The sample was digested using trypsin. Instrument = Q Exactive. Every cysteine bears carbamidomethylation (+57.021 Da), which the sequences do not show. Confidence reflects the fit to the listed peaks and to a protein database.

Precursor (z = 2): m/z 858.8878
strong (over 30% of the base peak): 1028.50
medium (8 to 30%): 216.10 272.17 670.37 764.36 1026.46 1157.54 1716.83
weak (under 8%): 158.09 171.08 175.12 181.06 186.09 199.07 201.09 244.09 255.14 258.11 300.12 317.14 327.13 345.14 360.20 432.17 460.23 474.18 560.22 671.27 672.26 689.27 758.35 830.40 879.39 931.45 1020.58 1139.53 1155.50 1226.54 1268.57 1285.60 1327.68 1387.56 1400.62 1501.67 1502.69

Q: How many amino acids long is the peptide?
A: Its length is 15 residues.

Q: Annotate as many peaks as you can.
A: 175.12 y1 +R, 272.17 y2 +P, 460.23 y4 +GM, 670.37 y6 +PL, 830.40 y7 +C, 931.45 y8 +T, 1028.50 y9 +P, 1157.54 y10 +E, 1285.60 y11 +Q, 1400.62 y12 +D, 1501.67 y13 +T, 216.10 b2 +SQ, 317.14 b3 +T, 432.17 b4 +D, 689.27 b6 +QE, 158.09 y1-NH3, 255.14 y2-NH3, 1139.53 y10-H2O, 1268.57 y11-NH3, 199.07 b2-NH3, 300.12 b3-NH3, 244.09 int. DQ, 258.11 int. QE, 327.13 int. QTD-H2O, 345.14 int. QTD, 474.18 int. TDQE

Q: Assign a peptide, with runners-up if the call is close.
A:
1) SQTDQEPTCPLGMPR, probability 99%

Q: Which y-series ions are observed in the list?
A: y1, y2, y4, y6, y7, y8, y9, y10, y11, y12 and y13.

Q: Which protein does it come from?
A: Collagen alpha-4(IV) chain (COL4A4, P53420), residues 1472 to 1486.

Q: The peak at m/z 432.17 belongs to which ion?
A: The identity of the m/z 432.17 peak is b4: the first 4 residues (SQTD), charge 1+.